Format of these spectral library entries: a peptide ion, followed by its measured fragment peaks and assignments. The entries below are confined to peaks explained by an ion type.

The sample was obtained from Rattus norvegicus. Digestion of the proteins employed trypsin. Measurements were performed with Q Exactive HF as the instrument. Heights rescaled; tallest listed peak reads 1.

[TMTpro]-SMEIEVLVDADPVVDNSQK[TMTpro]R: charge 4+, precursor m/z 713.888
• 894.455	1.000 <b5>
• 1346.771	0.945 <y9>
• 652.329	0.594 <b3>
• 765.413	0.352 <b4>
• 993.523	0.340 <b6>
• 936.554	0.178 <y5>
• 1150.650	0.120 <y7>
• 1461.798	0.115 <y10>
• 1051.582	0.090 <y6>
• 305.214	0.068 <intact tag>
• 523.287	0.062 <b2>
• 185.165	0.061 <VL-CO internal>
• 169.133	0.051 <PV-CO internal>
• 866.460	0.050 <a5>
• 197.128	0.048 <PV internal>
• 1106.610	0.046 <b7>
• 175.119	0.046 <y1>
• 1329.746	0.043 <y9-NH3>
• 392.246	0.043 <b1>
• 243.134	0.039 <EI internal>
• 1034.557	0.033 <y6-NH3>
• 737.418	0.031 <a4>
• 213.160	0.030 <VL internal>
• 215.103	0.029 <VD internal>
• 624.334	0.028 <a3>
• 328.187	0.028 <LVD internal>
• 229.118	0.024 <EV internal>
Confidence in the match: 99%